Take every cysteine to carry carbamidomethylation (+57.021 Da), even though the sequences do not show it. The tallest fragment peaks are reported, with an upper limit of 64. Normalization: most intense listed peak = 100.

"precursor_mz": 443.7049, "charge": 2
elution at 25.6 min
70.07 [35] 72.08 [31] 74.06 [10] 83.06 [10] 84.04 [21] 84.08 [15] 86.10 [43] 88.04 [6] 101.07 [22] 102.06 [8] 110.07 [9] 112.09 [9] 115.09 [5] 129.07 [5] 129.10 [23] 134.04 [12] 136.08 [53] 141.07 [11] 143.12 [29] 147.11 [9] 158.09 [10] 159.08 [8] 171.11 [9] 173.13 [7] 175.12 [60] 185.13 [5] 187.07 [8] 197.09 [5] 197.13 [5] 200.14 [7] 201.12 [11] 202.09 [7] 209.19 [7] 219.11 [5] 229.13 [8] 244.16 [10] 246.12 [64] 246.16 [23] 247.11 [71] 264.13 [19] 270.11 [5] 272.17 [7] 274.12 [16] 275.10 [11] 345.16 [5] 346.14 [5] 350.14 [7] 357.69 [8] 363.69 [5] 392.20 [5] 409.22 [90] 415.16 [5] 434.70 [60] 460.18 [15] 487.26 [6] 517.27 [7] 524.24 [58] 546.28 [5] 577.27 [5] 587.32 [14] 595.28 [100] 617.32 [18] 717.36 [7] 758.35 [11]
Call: QYADYAR
Match confidence: 99%
Close rivals: none in contention
Chemical formula: C39H55N11O13
Error: -3.2 ppm
Bond coverage: 6 of 6
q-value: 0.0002
Protein match: ATP-binding protein (RAM_06050, A0A9R0NS94)
Location: 193-199
Neutral mass: 885.395 Da
Residues whose order the peaks leave open: none
What each peak is:
m/z 175.12: y1
m/z 246.16: y2
m/z 409.22: y3
m/z 524.24: y4
m/z 595.28: y5
m/z 758.35: y6
m/z 158.09: y1-17
m/z 229.13: y2-17
m/z 392.20: y3-17
m/z 577.27: y5-18
m/z 274.12: b2-18
m/z 275.10: b2-17
m/z 345.16: b3-18
m/z 346.14: b3-17
m/z 460.18: b4-18
m/z 101.07: a1
m/z 264.13: a2
m/z 434.70: prec-18(2+)
m/z 159.08: int AD-28
m/z 187.07: int AD
m/z 350.14: int YAD
m/z 84.04: imm. Q-17
m/z 88.04: imm. D
m/z 112.09: imm. R-17
m/z 136.08: imm. Y

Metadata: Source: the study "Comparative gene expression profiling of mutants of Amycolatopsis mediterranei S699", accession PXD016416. Organism(s): Amycolatopsis mediterranei S699. Conditions of this sample: material: cells. The protease used was trypsin. Recorded on Q Exactive.